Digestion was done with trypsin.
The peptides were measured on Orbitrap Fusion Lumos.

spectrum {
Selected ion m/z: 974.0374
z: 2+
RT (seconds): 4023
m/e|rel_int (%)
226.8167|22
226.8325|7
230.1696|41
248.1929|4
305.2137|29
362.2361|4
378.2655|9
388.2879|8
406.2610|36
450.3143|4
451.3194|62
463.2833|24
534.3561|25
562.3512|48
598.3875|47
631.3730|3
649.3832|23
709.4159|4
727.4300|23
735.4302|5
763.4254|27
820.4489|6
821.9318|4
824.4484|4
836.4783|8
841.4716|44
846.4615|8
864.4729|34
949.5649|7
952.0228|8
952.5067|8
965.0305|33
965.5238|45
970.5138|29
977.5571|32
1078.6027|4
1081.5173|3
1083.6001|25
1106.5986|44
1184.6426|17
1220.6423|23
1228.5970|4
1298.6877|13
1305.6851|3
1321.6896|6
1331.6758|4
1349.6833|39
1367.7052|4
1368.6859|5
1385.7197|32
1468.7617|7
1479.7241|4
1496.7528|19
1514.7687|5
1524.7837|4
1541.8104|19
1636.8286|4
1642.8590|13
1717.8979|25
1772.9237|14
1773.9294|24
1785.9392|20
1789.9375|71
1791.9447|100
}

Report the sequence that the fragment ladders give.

Precursor record: m/z 974.0374 | charge 2+ | neutral mass 1946.060 Da.

y-ion series, C-terminus onward, starting at 19.018 (water plus a proton):
y1 451.3194: +432.3016 = K(+304.21)
y2 598.3875: +147.0681 = F
y3 727.4300: +129.0425 = E
y4 841.4716: +114.0416 = N
y5 970.5138: +129.0422 = E
y6 1083.6001: +113.0863 = L/I
y7 1184.6426: +101.0425 = T
y8 1298.6877: +114.0451 = N
y9 1385.7197: +87.0320 = S
y ion 1541.8104: +156.0907 = a gap, perhaps R, or G + V
From the final y ion to the full peptide (MH+): 405.26 = T with the terminal +304.21

b series, N-terminal residue first, counted from a proton (1.007):
b1 406.2610: +405.2537 = T with the terminal +304.21
b2 463.2833: +57.0223 = G
b3 562.3512: +99.0679 = V
b4 649.3832: +87.0320 = S
b5 763.4254: +114.0422 = N
b6 864.4729: +101.0475 = T
b7 977.5571: +113.0842 = L/I
b8 1106.5986: +129.0415 = E
b9 1220.6423: +114.0437 = N
b10 1349.6833: +129.0410 = E
b11 1496.7528: +147.0695 = F
Subtract the last b ion from the whole peptide (MH+, less water): 432.30 = K(+304.21)

The peptide comes out as [TMTpro]-TGVSNTLENEFK[TMTpro], calculated mass 1946.061 Da. Caveat: nothing in these steps tells L from I.

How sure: 99%
Annotation:
mz,ion
305.2137,cleaved tag
378.2655,a1+
406.2610,b1+
451.3194,y1+
463.2833,b2+
534.3561,a3+
562.3512,b3+
598.3875,y2+
631.3730,b4-H2O+
649.3832,b4+
709.4159,y3-H2O+
727.4300,y3+
735.4302,a5+
763.4254,b5+
824.4484,y4-NH3+
836.4783,a6+
841.4716,y4+
846.4615,b6-H2O+
864.4729,b6+
949.5649,a7+
952.5067,y5-H2O+
965.0305,p-H2O++
965.5238,p-NH3++
970.5138,y5+
977.5571,b7+
1078.6027,a8+
1083.6001,y6+
1106.5986,b8+
1184.6426,y7+
1220.6423,b9+
1298.6877,y8+
1321.6896,a10+
1331.6758,b10-H2O+
1349.6833,b10+
1367.7052,y9-H2O+
1368.6859,y9-NH3+
1385.7197,y9+
1468.7617,a11+
1479.7241,b11-NH3+
1496.7528,b11+
1524.7837,y11-NH3+
1541.8104,y11+